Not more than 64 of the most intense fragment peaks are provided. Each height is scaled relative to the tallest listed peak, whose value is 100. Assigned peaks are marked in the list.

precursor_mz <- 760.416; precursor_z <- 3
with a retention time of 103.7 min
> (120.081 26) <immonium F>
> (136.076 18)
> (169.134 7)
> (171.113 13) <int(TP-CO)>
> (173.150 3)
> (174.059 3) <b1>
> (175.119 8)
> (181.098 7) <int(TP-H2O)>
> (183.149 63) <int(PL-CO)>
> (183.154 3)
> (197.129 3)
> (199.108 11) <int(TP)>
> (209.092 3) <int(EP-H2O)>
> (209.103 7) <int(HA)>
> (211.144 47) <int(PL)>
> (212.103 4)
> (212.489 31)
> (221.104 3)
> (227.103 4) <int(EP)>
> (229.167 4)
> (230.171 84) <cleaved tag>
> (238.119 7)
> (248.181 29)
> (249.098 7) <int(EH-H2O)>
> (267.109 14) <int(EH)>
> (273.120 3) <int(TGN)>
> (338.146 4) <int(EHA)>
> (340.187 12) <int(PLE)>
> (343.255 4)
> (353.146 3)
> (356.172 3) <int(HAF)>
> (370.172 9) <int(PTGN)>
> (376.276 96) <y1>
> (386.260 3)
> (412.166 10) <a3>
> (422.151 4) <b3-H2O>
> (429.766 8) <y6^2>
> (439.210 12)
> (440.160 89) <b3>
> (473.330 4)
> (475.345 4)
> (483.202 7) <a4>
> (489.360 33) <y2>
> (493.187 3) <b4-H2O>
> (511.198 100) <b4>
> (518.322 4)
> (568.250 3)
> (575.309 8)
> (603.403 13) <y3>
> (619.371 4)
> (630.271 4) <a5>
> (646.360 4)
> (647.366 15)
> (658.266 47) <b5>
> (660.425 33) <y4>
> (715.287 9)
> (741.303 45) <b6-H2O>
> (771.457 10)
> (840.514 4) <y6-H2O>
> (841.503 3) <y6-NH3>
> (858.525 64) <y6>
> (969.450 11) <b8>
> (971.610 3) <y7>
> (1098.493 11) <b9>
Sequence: (ac)-MEHAFTPLEPLLPTGNLK(tmt)
Certainty: 99%
Modified residues: acetylation on the N-terminus and a TMT 6/10/11-plex tag on K18; Monoisotopic mass: 2278.2234 Da; Intensity explained: 82%; Cleavages seen: 12 of 17; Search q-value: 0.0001; Protein match: Thiamine pyrophosphokinase 1 (Tpk1, Q9R0M5); Measured neutral mass: 2278.226 Da; Residues the ladder does not order: E2-H3, T6-L8, P10-L11, P13-T14

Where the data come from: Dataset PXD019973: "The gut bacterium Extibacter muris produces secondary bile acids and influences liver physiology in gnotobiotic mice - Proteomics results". Derived from Mus musculus. Experimental condition: material: liver. The digestion used trypsin. What were the spectra measured on? Q Exactive HF.